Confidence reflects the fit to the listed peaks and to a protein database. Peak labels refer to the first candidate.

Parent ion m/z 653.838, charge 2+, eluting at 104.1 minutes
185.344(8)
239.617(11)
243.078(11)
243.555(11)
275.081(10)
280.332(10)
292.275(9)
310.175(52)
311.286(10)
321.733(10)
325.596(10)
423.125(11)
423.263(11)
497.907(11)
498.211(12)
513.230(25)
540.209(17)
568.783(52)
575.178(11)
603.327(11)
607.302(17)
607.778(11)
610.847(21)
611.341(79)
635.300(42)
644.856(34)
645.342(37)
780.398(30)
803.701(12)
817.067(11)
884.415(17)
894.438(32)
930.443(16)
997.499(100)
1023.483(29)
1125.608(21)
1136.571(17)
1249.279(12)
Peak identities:
y_2: 310.175
y_3: 423.263
y_6: 780.398
y_7: 894.438
y_8: 1023.483
y_9: 1136.571
y_9++: 568.783
b_8: 884.415
b_9: 997.499
b_10: 1125.608
b_6-NH3: 607.302
Putative peptide: AVIENPEMLKY
Certainty: 99%
Monoisotopic mass: 1305.6639 Da | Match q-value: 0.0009 | Organism: Homo sapiens | Precursor neutral mass: 1305.661 Da | Residues whose order the peaks leave open: A1-V2, P6-M8

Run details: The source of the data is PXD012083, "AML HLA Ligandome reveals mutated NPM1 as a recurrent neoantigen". This sample is of Homo sapiens origin. Conditions of this sample: material: peripheral blood mononuclear cells; clinical group: acute myeloid leukemia; extract: HLA-bound peptides (immunoprecipitation). The peptides were analyzed without enzymatic digestion. These are CID spectra.